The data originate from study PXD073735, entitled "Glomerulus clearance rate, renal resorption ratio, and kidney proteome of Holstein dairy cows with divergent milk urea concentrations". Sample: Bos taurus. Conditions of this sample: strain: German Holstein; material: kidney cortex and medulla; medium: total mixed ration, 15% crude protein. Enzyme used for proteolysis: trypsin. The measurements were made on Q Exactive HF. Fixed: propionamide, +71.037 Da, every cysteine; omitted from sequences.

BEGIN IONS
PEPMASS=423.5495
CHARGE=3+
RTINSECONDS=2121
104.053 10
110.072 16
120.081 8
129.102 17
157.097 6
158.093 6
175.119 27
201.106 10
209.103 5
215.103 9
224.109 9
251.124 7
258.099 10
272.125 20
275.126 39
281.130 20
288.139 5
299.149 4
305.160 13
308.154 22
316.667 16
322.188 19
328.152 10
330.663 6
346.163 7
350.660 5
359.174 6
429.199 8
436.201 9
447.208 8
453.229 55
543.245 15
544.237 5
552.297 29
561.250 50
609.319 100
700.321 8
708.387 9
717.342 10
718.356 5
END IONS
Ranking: {"HHATNVGVMFR": "99%"}
Formula: C55H85N19O14S
Precursor mass error: +1.8 ppm
Interpreted peaks: {"Imm-M": 104.053, "Imm-H": 110.072, "Imm-F": 120.081, "internal VG-CO": 129.102, "internal VG": 157.097, "y1-NH3": 158.093, "y1": 175.119, "internal HA": 209.103, "b4-H2O++": 215.103, "b4++": 224.109, "b5-H2O++": 272.125, "b2": 275.126, "b5++": 281.130, "internal GVM": 288.139, "y5++": 305.160, "y2": 322.188, "b3-H2O": 328.152, "b6++": 330.663, "b3": 346.163, "b7-NH3++": 350.660, "b7++": 359.174, "b4-H2O": 429.199, "y3-NH3": 436.201, "b4": 447.208, "y3": 453.229, "b5-H2O": 543.245, "y4": 552.297, "b5": 561.250, "y5": 609.319, "b7-NH3": 700.321, "y6": 708.387, "b7": 717.342}